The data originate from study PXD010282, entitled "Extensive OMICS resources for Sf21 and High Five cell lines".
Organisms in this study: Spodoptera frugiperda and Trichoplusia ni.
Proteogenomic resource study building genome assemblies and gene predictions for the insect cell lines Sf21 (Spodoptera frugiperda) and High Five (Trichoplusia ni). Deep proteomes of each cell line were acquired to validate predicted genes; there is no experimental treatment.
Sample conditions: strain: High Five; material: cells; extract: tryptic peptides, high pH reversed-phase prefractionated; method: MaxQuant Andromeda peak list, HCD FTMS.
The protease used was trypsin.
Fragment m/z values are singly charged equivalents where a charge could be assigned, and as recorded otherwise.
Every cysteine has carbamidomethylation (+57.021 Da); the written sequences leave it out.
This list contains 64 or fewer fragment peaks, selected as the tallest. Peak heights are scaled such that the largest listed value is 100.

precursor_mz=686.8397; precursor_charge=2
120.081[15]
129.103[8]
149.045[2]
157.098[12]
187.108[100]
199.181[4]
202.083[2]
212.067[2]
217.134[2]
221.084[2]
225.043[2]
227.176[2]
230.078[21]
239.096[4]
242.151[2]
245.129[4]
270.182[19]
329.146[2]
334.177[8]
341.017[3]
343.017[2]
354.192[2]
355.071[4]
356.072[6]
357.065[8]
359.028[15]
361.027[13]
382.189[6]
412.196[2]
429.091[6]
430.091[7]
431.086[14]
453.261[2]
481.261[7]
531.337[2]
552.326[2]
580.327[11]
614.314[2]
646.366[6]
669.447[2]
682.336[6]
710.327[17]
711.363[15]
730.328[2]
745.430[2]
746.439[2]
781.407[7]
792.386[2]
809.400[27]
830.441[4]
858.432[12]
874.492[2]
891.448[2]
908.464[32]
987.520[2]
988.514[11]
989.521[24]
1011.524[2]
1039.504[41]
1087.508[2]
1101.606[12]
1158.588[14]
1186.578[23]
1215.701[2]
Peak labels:
- y2 +PA, 187.108
- y3 +F, 334.177
- b2 +DN, 230.078
- b3 +V, 329.146
- b6 +PFH, 710.327
- b7 +V, 809.400
- b8 +V, 908.464
- b9 +M, 1039.504
- b10 +F, 1186.578
- b2-18, 212.067
- a2, 202.083
- a6, 682.336
- internal PF-28, 217.134
- internal PF, 245.129
- internal PFH, 382.189
- internal PFHVV, 580.327
- internal PFHVVM, 711.363
- F immonium, 120.081
Call: DNVPFHVVMFPA (99%)
Chemical formula: C65H93N15O16S | Theoretical neutral mass: 1371.6645 Da | Error: +0.2 ppm | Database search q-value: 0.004 | Protein match: Methionine--tRNA ligase, cytoplasmic (LOC113507470, A0A7E5X122) | Organism: Trichoplusia ni | Termini: one end was not made by the enzyme | Stretches of unproven order: D1-N2, P4-H6, P11-A12